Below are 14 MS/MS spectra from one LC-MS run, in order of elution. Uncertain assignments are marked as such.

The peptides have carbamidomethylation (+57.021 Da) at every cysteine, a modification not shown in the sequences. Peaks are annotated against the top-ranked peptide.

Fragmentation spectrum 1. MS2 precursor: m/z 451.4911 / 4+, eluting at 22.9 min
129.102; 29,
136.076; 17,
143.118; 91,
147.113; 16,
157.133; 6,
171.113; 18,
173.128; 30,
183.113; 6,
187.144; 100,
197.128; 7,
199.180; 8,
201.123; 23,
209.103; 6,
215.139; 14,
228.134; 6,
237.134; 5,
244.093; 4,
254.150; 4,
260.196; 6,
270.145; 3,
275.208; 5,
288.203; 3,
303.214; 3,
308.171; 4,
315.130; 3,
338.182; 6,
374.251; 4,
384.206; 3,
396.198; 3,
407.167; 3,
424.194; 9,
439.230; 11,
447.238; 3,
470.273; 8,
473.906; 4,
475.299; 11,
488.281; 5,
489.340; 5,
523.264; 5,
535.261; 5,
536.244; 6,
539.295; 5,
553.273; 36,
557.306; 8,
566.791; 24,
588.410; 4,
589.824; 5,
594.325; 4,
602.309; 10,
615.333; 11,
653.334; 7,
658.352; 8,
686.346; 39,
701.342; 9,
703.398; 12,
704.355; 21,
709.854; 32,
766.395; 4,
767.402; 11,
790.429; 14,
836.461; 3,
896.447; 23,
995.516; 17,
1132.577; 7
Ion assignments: 143.118 (a2), 709.854 (y12^2+), 566.791 (y9^2+), 896.447 (y7), 171.113 (b2), 995.516 (y8), 136.076 (imm(Y)), 475.299 (y4), 767.402 (y6), 602.309 (y10^2+), 424.194 (int(NTAH)), 701.342 (y12-NH3^2+), 1132.577 (y9), 254.150 (b3-H2O), 766.395 (y13^2+), 374.251 (y3), 308.171 (int(AHV)), 447.238 (parent-NH3^4+), 384.206 (y6^2+), 303.214 (y2)
Suggested sequence: GITINTAHVEYETAKR (high)
Error: +1.7 ppm; Share of listed intensity explained: 37%; Observed mass: 1801.935 Da

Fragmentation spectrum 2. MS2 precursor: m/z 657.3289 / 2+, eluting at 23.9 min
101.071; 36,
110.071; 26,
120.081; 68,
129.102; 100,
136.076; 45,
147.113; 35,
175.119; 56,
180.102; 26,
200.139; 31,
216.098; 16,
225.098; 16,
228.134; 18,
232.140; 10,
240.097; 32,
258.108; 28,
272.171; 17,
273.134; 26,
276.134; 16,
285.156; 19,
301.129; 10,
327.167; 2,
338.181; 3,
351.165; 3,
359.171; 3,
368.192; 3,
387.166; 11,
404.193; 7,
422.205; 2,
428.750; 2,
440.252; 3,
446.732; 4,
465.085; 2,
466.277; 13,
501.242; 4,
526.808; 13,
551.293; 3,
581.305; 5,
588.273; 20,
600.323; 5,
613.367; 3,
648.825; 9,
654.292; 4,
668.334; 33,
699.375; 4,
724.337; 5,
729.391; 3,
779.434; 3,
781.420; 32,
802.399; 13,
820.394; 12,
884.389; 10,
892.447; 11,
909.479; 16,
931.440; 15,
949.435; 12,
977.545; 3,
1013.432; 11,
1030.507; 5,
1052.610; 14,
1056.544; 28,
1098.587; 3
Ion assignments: 120.081 (imm(F)), 175.119 (y1), 136.076 (imm(Y)), 101.071 (imm(Q)), 668.334 (y5), 240.097 (b2-H2O), 781.420 (y6), 258.108 (b2), 1056.544 (y8), 909.479 (y7), 466.277 (y3), 892.447 (y7-NH3), 387.166 (b3-H2O), 404.193 (int(QFQ)), 581.305 (y4), 446.732 (y7-NH3^2+)
Suggested sequence: EQFQLSDYKR (high)
Error: +1.6 ppm; Share of listed intensity explained: 43%; Observed mass: 1312.643 Da

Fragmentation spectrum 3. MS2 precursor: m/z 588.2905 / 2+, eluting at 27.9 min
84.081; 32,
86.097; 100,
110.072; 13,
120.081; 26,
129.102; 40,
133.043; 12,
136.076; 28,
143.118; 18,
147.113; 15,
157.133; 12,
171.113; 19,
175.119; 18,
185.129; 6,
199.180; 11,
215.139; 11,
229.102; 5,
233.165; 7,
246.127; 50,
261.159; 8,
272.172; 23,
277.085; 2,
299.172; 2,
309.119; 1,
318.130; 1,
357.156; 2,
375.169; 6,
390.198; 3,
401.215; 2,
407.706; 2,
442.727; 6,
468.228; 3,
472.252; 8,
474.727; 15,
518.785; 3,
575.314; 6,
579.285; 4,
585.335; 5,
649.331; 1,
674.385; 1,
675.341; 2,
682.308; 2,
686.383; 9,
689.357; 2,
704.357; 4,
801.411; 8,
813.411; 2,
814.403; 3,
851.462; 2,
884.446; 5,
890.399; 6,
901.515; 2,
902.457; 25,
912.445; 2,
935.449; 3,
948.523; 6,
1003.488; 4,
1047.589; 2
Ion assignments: 86.097 (imm(L/I)), 246.127 (a2), 902.457 (y8), 272.172 (y2), 175.119 (y1), 133.043 (a1), 157.133 (int(IA-CO)), 215.139 (int(LT)), 686.383 (y6), 472.252 (y4), 801.411 (y7), 185.129 (int(IA)), 375.169 (b3), 442.727 (y8-H2O^2+), 585.335 (y5), 884.446 (y8-H2O), 579.285 (parent-H2O^2+), 401.215 (y3), 357.156 (b3-H2O), 318.130 (int(TDT))
Suggested sequence: CLTDTIAEPR (high)
Error: +1.0 ppm; Share of listed intensity explained: 51%; Observed mass: 1174.566 Da

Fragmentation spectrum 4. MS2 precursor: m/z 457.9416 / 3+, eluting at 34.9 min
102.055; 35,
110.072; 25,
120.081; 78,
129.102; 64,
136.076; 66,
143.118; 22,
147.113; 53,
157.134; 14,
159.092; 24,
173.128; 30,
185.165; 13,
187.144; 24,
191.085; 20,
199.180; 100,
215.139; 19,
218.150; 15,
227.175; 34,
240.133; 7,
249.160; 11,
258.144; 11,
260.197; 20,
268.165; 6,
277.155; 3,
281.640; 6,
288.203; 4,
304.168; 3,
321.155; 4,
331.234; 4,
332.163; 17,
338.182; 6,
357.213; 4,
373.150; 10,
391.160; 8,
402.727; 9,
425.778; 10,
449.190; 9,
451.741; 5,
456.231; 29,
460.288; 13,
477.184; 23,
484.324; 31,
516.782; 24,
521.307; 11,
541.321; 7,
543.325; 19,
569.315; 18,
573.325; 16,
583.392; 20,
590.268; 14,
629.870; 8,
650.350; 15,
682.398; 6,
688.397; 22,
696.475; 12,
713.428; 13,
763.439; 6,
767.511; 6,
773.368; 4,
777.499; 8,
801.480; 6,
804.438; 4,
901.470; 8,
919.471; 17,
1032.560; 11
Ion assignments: 199.180 (a2), 129.102 (y1-H2O), 147.113 (y1), 102.055 (imm(E)), 227.175 (b2), 516.782 (y9^2+), 919.471 (y8), 573.325 (y10^2+), 218.150 (y2), 1032.560 (y9), 402.727 (y7^2+), 629.870 (y11^2+), 901.470 (y8-H2O), 331.234 (y3)
Suggested sequence: ILILDDKETIAK (high)
Error: +0.6 ppm; Share of listed intensity explained: 34%; Observed mass: 1370.803 Da

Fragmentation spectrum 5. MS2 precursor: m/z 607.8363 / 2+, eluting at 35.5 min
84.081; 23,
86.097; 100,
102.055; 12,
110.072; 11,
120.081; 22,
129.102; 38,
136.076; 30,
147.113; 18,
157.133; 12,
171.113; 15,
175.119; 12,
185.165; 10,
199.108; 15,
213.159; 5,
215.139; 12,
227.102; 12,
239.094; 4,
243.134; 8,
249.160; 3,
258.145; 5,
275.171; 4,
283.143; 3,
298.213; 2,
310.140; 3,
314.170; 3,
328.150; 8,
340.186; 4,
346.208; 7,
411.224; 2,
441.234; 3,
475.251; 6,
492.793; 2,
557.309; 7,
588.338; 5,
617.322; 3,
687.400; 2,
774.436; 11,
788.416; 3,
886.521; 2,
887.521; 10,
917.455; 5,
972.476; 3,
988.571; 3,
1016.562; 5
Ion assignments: 86.097 (imm(L/I)), 129.102 (y1-H2O), 84.081 (imm(K-NH3)), 147.113 (y1), 199.108 (b2), 171.113 (a2), 215.139 (int(EL-CO)), 227.102 (int(PE)), 102.055 (imm(E)), 774.436 (y7), 887.521 (y8), 185.165 (int(VL-CO)), 328.150 (b3), 243.134 (int(EL)), 346.208 (y3), 557.309 (y10^2+), 475.251 (y4), 213.159 (int(VL)), 258.145 (y2-NH3), 1016.562 (y9), 588.338 (y5), 340.186 (int(PEL)), 275.171 (y2), 310.140 (b3-H2O), 314.170 (int(LEA)), 441.234 (b4), 687.400 (y6)
Suggested sequence: TPELSVLEAQK (high)
Error: +2.2 ppm; Share of listed intensity explained: 74%; Observed mass: 1213.658 Da

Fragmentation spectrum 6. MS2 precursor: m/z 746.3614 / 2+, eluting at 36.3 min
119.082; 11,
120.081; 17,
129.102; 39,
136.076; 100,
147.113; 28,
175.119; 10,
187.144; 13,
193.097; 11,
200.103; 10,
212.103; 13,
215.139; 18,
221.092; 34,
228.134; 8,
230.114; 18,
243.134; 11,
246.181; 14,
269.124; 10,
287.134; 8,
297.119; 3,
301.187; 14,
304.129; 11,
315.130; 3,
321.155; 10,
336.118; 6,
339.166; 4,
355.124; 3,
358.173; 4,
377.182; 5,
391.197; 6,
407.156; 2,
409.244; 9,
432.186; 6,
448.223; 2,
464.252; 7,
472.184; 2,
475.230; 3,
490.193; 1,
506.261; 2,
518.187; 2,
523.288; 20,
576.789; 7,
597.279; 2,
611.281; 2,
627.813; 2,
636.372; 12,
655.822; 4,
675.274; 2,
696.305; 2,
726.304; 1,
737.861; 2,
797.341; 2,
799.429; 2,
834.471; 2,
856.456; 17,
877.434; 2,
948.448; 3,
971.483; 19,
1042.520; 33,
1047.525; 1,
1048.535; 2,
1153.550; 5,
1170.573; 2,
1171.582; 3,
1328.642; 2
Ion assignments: 136.076 (imm(Y)), 129.102 (y1-H2O), 221.092 (b2), 1042.520 (y9), 147.113 (y1), 523.288 (y4), 971.483 (y8), 230.114 (int(TQ)), 856.456 (y7), 246.181 (y2), 212.103 (int(TQ-H2O)), 636.372 (y5), 304.129 (b3-H2O), 193.097 (a2), 269.124 (int(GTQ-H2O)), 200.103 (int(QA)), 409.244 (y3), 228.134 (int(IN)), 287.134 (int(GTQ)), 576.789 (y10-H2O^2+), 336.118 (int(DGY)), 391.197 (int(YIN)), 432.186 (b4-H2O), 1153.550 (y10-NH3), 377.182 (int(NYV)), 655.822 (y12-H2O^2+), 358.173 (int(GTQA)), 315.130 (int(QAD)), 675.274 (b7-H2O), 1328.642 (y12), 799.429 (y6), 1170.573 (y10), 506.261 (y4-NH3), 407.156 (int(ADGY))
Suggested sequence: YGTQADGYINYVK (high)
Error: +2.7 ppm; Share of listed intensity explained: 75%; Observed mass: 1490.708 Da

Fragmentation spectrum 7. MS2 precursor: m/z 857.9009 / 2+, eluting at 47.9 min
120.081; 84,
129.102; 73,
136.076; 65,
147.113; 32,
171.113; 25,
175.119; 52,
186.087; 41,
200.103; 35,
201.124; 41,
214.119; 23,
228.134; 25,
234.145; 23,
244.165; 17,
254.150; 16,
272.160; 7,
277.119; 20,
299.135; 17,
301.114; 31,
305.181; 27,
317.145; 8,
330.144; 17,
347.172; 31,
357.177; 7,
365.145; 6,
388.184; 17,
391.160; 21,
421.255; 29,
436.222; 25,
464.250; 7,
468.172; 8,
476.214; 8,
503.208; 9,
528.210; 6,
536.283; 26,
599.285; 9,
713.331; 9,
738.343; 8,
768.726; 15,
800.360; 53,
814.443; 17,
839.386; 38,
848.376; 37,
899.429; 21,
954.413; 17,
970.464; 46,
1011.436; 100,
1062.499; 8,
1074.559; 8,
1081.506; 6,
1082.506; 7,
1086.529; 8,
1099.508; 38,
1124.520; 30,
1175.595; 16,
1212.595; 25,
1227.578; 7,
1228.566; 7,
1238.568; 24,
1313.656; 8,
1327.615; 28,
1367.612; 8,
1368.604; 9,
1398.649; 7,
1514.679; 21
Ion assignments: 129.102 (y1-H2O), 136.076 (imm(Y)), 800.360 (y7), 970.464 (y9), 1099.508 (y10), 147.113 (y1), 301.114 (int(NAD)), 1327.615 (y12), 305.181 (y3), 1212.595 (y11), 436.222 (y4), 234.145 (y2), 899.429 (y8), 299.135 (b3-H2O), 388.184 (b4), 713.331 (y6), 599.285 (y5), 503.208 (b5), 317.145 (b3), 1398.649 (y13), 1082.506 (y10-H2O isotope), 365.145 (int(SNY)), 1081.506 (y10-H2O)
Suggested sequence: TTNADLEAVSNYMASK (high)
Error: -0.4 ppm; Share of listed intensity explained: 39%; Observed mass: 1713.787 Da

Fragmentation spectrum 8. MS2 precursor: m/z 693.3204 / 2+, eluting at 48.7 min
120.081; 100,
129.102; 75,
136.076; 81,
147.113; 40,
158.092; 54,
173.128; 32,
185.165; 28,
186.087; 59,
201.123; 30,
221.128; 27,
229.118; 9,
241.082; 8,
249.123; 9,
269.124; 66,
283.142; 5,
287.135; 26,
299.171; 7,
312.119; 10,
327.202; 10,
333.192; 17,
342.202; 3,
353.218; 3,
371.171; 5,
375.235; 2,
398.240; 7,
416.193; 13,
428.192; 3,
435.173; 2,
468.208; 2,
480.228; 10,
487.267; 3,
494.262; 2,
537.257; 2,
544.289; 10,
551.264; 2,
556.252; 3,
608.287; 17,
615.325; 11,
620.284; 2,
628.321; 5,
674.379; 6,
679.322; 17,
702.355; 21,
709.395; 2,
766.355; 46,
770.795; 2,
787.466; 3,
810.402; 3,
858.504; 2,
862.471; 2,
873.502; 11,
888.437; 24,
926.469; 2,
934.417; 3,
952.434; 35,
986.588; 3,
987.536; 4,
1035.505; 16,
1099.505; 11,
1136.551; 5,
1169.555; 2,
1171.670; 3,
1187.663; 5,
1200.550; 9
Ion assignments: 120.081 (imm(F)), 129.102 (y1-H2O), 269.124 (b3-H2O), 186.087 (b2), 158.092 (a2), 766.355 (y7), 147.113 (y1), 952.434 (y8), 221.128 (int(TF-CO)), 287.135 (b3), 888.437 (y8-CH4SO), 702.355 (y7-CH4SO), 679.322 (y6), 608.287 (y5), 333.192 (y2), 1035.505 (y9-CH4SO), 416.193 (b4-H2O), 615.325 (y6-CH4SO), 1099.505 (y9), 544.289 (y5-CH4SO), 480.228 (y3), 1200.550 (y10), 249.123 (int(TF)), 1136.551 (y10-CH4SO), 934.417 (y8-H2O), 487.267 (y4-CH4SO), 468.208 (y8-NH3^2+), 620.284 (b5), 551.264 (y4)
Suggested sequence: NATFWSAGAM[Oxidation]WK (high)
Error: +2.0 ppm; Share of listed intensity explained: 71%; Observed mass: 1384.626 Da

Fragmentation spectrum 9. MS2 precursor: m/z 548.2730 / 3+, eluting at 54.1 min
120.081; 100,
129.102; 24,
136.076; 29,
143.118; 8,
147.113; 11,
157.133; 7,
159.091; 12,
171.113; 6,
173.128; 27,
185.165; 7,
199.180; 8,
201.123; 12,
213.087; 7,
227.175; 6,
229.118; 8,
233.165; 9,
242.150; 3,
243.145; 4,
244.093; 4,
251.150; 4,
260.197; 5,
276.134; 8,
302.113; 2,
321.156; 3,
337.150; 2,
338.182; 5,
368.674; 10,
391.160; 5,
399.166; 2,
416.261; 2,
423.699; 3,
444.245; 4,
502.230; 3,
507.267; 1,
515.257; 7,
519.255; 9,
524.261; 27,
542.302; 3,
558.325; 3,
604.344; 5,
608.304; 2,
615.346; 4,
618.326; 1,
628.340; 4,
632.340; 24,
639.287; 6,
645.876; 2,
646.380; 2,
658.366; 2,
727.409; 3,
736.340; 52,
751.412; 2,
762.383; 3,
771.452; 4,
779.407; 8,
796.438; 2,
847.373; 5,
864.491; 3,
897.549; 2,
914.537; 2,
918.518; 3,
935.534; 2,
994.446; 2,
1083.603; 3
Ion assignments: 120.081 (imm(F)), 736.340 (y5), 136.076 (imm(Y)), 524.261 (y3), 632.340 (b5), 159.091 (imm(W)), 368.674 (y5^2+), 519.255 (b4), 779.407 (b6), 276.134 (int(FQ)), 213.087 (int(PD)), 639.287 (y4), 604.344 (a5), 391.160 (int(NEF)), 338.182 (y2), 847.373 (y6-NH3), 244.093 (int(NE)), 243.145 (b2), 762.383 (b6-NH3), 321.156 (y2-NH3), 502.230 (b4-NH3), 423.699 (y6-H2O^2+), 399.166 (int(PDW)), 751.412 (a6), 302.113 (int(DW)), 994.446 (y7-NH3)
Suggested sequence: KNEFIFQPDWYR (high)
Error: +1.9 ppm; Share of listed intensity explained: 62%; Observed mass: 1641.797 Da
Likely interfering peptide: IKDLFSPIVLPENR, charge 3, m/z 547.65; its peaks: 515.257 (y4), 628.340 (y5), 727.409 (y6), 914.537 (b8)

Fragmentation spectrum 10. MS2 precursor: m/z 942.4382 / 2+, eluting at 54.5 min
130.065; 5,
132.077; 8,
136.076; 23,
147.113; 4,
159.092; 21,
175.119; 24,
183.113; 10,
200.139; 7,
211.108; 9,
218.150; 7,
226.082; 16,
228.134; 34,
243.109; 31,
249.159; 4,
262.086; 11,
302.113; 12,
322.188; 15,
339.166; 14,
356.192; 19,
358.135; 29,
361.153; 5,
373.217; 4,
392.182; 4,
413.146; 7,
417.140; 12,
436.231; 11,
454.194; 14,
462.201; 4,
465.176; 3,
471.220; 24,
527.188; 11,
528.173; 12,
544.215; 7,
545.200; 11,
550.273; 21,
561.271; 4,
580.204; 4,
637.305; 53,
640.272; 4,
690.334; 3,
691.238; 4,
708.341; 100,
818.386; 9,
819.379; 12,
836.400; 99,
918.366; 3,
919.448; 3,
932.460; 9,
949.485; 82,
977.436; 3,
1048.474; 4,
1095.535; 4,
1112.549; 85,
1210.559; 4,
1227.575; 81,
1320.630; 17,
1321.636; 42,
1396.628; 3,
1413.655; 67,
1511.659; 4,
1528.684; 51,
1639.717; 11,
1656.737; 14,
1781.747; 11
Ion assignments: 708.341 (y6), 836.400 (y7), 1112.549 (y9), 949.485 (y8), 1227.575 (y10), 1413.655 (y11), 637.305 (y5), 1528.684 (y12), 228.134 (b2), 243.109 (int(NQ)), 358.135 (int(NQD)), 471.220 (b4), 175.119 (y1), 136.076 (imm(Y)), 550.273 (y4), 159.092 (imm(W)), 356.192 (b3), 322.188 (y2), 454.194 (b4-NH3), 1656.737 (y13), 339.166 (b3-NH3), 417.140 (int(DWD)), 302.113 (int(DW)), 819.379 (y7-NH3), 545.200 (int(QDWD)), 436.231 (y3), 1639.717 (y13-NH3), 211.108 (b2-NH3), 818.386 (y7-H2O), 932.460 (y8-NH3), 544.215 (int(NQDW)), 200.139 (a2), 640.272 (b5-NH3), 580.204 (int(DWDY)), 392.182 (int(DYL)), 1511.659 (y12-NH3), 1210.559 (y10-NH3), 1048.474 (b8), 1396.628 (y11-NH3), 690.334 (y6-H2O), 465.176 (int(WDY)), 918.366 (b7-NH3)
Suggested sequence: LNQDWDYLQASNNFR (low); INQDWDYLQASNNFR (low)
Observed mass: 1882.862 Da

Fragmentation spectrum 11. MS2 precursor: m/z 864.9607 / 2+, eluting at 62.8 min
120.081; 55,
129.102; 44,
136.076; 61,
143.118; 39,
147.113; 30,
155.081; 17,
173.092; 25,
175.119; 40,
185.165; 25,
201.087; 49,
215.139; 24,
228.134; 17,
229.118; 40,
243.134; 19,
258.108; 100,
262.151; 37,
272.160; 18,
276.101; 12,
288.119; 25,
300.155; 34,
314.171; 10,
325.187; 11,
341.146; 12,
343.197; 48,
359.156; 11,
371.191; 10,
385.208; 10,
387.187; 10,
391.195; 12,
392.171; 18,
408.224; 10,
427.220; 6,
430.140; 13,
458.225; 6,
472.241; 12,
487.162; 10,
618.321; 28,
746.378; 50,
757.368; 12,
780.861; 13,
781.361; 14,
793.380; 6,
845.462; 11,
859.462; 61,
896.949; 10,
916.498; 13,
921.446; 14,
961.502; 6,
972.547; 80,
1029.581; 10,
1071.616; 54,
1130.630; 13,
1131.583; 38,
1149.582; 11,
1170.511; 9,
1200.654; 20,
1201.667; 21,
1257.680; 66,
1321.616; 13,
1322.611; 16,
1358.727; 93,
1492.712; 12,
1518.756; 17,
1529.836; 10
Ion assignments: 258.108 (b3), 1358.727 (y12), 972.547 (y8), 1257.680 (y11), 859.462 (y7), 1071.616 (y9), 746.378 (y6), 201.087 (b2), 343.197 (a4), 175.119 (y1), 229.118 (int(EV)), 262.151 (y2), 300.155 (int(EGI)), 618.321 (y5), 173.092 (a2), 288.119 (int(TGE)), 215.139 (int(IT)), 1201.667 (y10 isotope), 1200.654 (y10), 243.134 (int(LE)), 272.160 (int(GIT)), 228.134 (int(NL)), 391.195 (y3), 472.241 (b5), 757.368 (b8), 387.187 (int(TGEV)), 371.191 (b4)
Suggested sequence: AEGITGEVLLQNLESR (high)
Error: +0.8 ppm; Share of listed intensity explained: 61%; Observed mass: 1727.907 Da

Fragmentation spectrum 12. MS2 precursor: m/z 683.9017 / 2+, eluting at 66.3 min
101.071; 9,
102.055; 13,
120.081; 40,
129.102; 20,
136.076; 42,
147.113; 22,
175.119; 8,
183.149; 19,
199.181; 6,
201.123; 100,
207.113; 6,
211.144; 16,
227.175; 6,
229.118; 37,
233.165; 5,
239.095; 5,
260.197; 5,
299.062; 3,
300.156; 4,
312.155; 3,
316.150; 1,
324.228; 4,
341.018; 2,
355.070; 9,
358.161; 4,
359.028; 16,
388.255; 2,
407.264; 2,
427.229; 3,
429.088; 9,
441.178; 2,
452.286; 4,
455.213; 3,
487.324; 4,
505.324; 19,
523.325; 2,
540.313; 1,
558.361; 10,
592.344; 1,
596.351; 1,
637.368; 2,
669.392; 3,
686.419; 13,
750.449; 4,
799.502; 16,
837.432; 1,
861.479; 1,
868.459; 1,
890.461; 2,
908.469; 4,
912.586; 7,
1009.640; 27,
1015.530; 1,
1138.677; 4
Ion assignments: 201.123 (a2), 229.118 (b2), 1009.640 (y9), 147.113 (y1), 129.102 (y1-H2O), 505.324 (y9^2+), 183.149 (int(PL-CO)), 211.144 (int(PL)), 799.502 (y7), 102.055 (imm(E)), 686.419 (y6), 558.361 (y5), 101.071 (imm(Q)), 912.586 (y8), 199.181 (int(LL-CO)), 227.175 (int(LL)), 260.197 (y2), 1138.677 (y10), 324.228 (int(PLL)), 358.161 (b3), 452.286 (int(PLLQ)), 487.324 (y4), 669.392 (y6-NH3), 427.229 (int(LQAN)), 455.213 (b4), 523.325 (int(PLLQA)), 637.368 (int(PLLQAN))
Suggested sequence: DIEPLLQANLIK (high)
Error: +1.5 ppm; Share of listed intensity explained: 68%; Observed mass: 1365.789 Da

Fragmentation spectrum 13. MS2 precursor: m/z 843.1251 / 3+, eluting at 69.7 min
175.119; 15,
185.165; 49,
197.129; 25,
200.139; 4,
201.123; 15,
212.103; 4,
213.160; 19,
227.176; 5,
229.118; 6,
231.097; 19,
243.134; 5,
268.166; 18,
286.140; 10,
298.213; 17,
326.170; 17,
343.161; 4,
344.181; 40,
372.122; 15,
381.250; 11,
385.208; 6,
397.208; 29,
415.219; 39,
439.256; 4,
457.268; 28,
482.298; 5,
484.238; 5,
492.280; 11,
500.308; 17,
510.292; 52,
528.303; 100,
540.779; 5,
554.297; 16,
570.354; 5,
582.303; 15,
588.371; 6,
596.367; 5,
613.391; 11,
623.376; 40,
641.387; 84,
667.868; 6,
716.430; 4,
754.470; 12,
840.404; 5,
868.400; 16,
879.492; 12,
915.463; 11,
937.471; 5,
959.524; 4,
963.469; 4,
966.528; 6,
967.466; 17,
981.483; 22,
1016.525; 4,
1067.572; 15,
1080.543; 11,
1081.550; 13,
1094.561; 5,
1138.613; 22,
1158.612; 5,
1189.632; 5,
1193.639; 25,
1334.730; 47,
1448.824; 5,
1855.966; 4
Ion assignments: 185.165 (a2), 1334.730 (y12), 1193.639 (b11), 1138.613 (y10), 213.160 (b2), 268.166 (int(PVA)), 967.466 (b9), 1067.572 (y9), 1081.550 (b10 isotope), 879.492 (y7), 1080.543 (b10), 381.250 (int(IPVA)), 286.140 (int(LGD)), 667.868 (y12^2+), 966.528 (y8), 588.371 (y5), 385.208 (b4), 484.238 (b9^2+), 540.779 (b10^2+), 716.430 (y6)
Suggested sequence: VLGDLSMNHIIPVATSYQSQLLK (high)
Error: +0.7 ppm; Share of listed intensity explained: 29%; Observed mass: 2526.353 Da

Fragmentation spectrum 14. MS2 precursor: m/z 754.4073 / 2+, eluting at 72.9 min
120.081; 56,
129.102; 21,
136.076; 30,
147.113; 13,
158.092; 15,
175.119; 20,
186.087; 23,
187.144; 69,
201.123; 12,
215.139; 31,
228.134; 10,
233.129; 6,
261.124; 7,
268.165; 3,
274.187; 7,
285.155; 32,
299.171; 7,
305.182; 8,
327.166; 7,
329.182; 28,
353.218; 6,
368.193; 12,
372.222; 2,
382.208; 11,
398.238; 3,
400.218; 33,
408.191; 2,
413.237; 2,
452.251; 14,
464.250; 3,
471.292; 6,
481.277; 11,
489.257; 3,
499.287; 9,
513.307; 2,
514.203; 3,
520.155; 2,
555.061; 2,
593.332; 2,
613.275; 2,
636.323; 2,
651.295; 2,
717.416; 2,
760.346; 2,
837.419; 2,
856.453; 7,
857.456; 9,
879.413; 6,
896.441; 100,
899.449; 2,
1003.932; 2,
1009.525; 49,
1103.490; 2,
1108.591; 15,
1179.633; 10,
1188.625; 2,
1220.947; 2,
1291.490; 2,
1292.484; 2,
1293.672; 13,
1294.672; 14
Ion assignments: 896.441 (y7), 187.144 (a2), 120.081 (imm(F)), 1009.525 (y8), 400.218 (b4), 285.155 (int(NAV)), 215.139 (b2), 136.076 (imm(Y)), 329.182 (b3), 186.087 (int(NA)), 175.119 (y1), 158.092 (y1-NH3), 1108.591 (y9), 1294.672 (y11 isotope), 1293.672 (y11), 382.208 (b4-H2O), 481.277 (b5-H2O), 228.134 (int(IN)), 1179.633 (y10), 499.287 (b5), 261.124 (int(PY)), 299.171 (int(INA)), 233.129 (int(PY-CO)), 471.292 (a5), 879.413 (y7-NH3), 398.238 (int(INAV)), 489.257 (y4), 636.323 (y5), 372.222 (a4), 408.191 (int(PYF)), 651.295 (int(PYFGW))
Suggested sequence: TINAVIPYFGWAR (high)
Error: +1.1 ppm; Share of listed intensity explained: 80%; Observed mass: 1506.800 Da

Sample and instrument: Enzymatic digestion was performed using trypsin. Measured on Q Exactive HF.